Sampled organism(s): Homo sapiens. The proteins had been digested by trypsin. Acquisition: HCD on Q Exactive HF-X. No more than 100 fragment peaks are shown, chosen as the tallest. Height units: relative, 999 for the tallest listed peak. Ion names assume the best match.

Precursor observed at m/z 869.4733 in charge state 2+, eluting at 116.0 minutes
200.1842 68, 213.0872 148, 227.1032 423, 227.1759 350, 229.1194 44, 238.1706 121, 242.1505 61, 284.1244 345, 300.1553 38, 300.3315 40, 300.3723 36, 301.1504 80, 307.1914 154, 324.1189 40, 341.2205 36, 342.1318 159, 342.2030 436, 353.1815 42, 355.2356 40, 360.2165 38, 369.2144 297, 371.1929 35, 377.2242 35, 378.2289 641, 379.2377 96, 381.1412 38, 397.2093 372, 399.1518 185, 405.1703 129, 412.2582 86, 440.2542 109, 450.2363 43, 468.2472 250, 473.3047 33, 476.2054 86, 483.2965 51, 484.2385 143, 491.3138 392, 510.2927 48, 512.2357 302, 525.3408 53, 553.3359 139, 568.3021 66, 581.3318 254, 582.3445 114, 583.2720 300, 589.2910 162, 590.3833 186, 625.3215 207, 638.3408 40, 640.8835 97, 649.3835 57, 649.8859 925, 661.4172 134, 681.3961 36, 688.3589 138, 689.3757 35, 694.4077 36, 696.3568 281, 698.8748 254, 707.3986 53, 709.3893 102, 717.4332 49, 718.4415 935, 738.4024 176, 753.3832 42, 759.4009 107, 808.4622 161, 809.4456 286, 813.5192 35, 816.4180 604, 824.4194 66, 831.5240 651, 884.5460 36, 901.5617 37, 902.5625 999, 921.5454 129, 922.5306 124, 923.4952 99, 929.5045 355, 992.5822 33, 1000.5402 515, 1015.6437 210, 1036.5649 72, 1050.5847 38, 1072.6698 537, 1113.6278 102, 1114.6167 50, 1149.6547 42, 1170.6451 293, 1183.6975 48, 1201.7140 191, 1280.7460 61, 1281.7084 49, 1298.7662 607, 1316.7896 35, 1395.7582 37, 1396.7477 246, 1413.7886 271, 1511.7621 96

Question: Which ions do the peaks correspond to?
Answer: 238.17 y2 +SK[+4.0251]; 405.17 y3 +S[+79.9663]; 476.21 y4 +A; 589.29 y5 +I; 688.36 y6 +V; 759.40 y7 +A; 816.42 y8 +G; 929.50 y9 +L; 1000.54 y10 +A; 1113.63 y11 +L; 1170.65 y12 +G; 1396.75 y14 +PE; 698.87 y14^2; 1511.76 y15 +D; 227.18 b2 +IL; 342.20 b3 +D; 568.30 b5 +PE; 625.32 b6 +G; 738.40 b7 +L; 809.45 b8 +A; 922.53 b9 +L; 1050.58 b11 +GA; 1149.65 b12 +V; 307.19 y3-H3PO4; 378.23 y4-H3PO4; 491.31 y5-H3PO4; 590.38 y6-H3PO4; 661.42 y7-H3PO4; 718.44 y8-H3PO4; 831.52 y9-H3PO4; 902.56 y10-H3PO4; 1015.64 y11-H3PO4; 1072.67 y12-H3PO4; 1201.71 y13-H3PO4; 1298.77 y14-H3PO4; 649.89 y14-H3PO4^2; 1413.79 y15-H3PO4; 707.40 y15-H3PO4^2; 213.09 int DP; 227.10 int PE; 229.12 int LD; 242.15 int GLA; 284.12 int PEG; 300.16 int EGL; 324.12 int DPE-H2O; 341.22 int LGAV; 342.13 int DPE; 355.24 int GLAL; 371.19 int EGLA; 397.21 int PEGL; 399.15 int DPEG; 468.25 int PEGLA; 581.33 int PEGLAL

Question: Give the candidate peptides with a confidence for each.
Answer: ILDPEGLALGAVIAS[+79.9663]SK[+4.0251], 95% or ILDPEGLALGAVIASS[+79.9663]K[+4.0251], 5%

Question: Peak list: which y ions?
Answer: y2, y3, y4, y5, y6, y7, y8, y9, y10, y11, y12, y14 and y15.

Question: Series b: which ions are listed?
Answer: b2, b3, b5, b6, b7, b8, b9, b11 and b12.

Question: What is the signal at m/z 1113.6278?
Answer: At m/z 1113.6278 the ion is y11, which denotes the last 11 residues (LALGAVIASSK), charge 1+.

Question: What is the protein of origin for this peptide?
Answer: pre-rRNA 2'-O-ribose RNA methyltransferase FTSJ3 (FTSJ3, Q8IY81), residues 662 to 678.